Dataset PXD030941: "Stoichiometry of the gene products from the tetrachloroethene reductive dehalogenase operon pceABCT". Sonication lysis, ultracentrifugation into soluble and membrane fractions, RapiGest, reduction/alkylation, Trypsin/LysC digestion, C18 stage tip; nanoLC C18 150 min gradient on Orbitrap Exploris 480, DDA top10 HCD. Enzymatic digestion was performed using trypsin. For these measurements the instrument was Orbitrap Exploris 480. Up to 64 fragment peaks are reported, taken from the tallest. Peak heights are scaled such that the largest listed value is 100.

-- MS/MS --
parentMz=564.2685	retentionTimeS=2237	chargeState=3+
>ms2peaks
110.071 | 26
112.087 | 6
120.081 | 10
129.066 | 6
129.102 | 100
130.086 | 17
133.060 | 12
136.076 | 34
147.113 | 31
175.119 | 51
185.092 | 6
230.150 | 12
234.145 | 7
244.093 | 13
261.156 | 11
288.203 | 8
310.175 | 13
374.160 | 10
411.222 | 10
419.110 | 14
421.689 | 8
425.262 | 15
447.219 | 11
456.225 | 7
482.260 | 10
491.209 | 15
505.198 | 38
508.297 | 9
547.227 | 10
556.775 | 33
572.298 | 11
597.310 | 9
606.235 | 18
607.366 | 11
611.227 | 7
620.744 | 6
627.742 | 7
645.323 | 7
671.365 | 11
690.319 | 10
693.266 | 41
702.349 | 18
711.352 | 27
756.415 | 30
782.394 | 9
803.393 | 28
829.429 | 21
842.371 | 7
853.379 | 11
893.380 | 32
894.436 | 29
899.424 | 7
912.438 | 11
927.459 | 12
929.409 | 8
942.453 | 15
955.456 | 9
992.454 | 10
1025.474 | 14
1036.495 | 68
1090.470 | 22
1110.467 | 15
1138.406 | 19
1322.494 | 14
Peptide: TKTDGQEQTGYATYK (0.99)
Modifications: none; Calculated mass: 1689.7846 Da; Intensity explained: 25%; Bond coverage: 8 of 14; Order not fixed by the main ion series: T1-K2, T3-Q8
Peak identities: 129.10 = y1-H2O+ | 130.09 = y1-NH3+ | 136.08 = imm. Y | 147.11 = y1+ | 230.15 = b2+ | 310.18 = y2+ | 411.22 = y3+ | 482.26 = y4+ | 645.32 = y5+ | 702.35 = y6+ | 803.39 = y7+